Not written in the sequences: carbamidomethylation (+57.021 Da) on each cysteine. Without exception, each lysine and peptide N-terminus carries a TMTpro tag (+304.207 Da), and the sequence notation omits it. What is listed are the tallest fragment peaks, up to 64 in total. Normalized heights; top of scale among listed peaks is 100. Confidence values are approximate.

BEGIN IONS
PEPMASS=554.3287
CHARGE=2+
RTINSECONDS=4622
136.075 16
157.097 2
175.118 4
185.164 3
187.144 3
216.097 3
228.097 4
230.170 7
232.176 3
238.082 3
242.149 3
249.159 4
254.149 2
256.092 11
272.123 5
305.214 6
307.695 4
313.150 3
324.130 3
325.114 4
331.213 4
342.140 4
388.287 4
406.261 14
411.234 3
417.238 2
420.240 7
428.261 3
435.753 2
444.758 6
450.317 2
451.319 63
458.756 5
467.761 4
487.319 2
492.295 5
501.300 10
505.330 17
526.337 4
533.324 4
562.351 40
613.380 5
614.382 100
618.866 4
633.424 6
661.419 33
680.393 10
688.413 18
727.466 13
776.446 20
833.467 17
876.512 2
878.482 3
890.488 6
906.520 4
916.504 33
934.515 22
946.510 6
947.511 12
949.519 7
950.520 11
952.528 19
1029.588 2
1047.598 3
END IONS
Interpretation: DLFPVGR (prob. 90%)
Modified residues: only the fixed ones; Chemical formula: C45[13C]7H83N11[15N]2O13; Precursor mass error: +1.8 ppm; Intensity explained: 11%; Bond coverage: 5 of 6; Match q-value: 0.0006; From protein: Quinone oxidoreductase-like protein 1 (CRYZL1, O95825); Residues: 58-64; Species: Homo sapiens; Residues the ladder does not order: P4-V5
Matched peaks: 175.118 = y1, 428.261 = y4, 688.413 = y6, 420.240 = b1, 533.324 = b2, 680.393 = b3, 876.512 = b5, 411.234 = y4-NH3, 505.330 = a2, 305.214 = cleaved tag

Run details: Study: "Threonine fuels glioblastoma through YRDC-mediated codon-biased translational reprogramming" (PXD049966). The analysed material came from Homo sapiens. Sample conditions: strain: GSC456; material: glioblastoma stem cells; health: glioblastoma; fraction: 04. Peptides were produced with trypsin as the protease. For these measurements the instrument was Orbitrap Fusion Lumos and fragmentation was done by HCD.